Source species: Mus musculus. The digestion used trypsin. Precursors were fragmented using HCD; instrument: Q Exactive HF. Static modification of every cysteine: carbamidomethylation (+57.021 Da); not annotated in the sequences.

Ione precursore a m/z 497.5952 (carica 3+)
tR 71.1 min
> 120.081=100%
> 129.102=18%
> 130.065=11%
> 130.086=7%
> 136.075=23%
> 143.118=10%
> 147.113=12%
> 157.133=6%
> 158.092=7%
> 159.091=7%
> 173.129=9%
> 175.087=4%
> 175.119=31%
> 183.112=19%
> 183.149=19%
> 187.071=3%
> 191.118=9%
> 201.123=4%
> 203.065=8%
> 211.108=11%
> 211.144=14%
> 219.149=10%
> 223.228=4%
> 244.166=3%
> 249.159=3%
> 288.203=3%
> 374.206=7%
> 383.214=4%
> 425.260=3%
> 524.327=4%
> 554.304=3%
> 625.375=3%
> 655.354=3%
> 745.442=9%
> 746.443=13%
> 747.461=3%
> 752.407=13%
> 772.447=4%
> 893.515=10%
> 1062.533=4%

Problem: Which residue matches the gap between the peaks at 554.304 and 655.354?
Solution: A gap of 101.050 fits threonine (T), residue mass 101.048.

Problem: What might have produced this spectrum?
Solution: FAPLYFPTELHR
ID confidence: secure, 99%

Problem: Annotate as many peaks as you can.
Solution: 175.119 (y1); 425.260 (y3); 554.304 (y4); 655.354 (y5); 752.407 (y6); 1062.533 (y8); 158.092 (y1-17); 191.118 (a2); 183.149 (internal PL-28); 211.144 (internal PL); 374.206 (internal PLY); 120.081 (immonium F); 136.075 (immonium Y)

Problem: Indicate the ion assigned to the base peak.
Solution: m/z 120.081 is due to immonium F, that is, the immonium ion of phenylalanine.

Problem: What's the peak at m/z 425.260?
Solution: m/z 425.260, ion y3, the last 3 residues (LHR), charge 1+.

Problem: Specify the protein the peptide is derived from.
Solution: Heme oxygenase 2 (Hmox2, O70252), residues 93 to 104.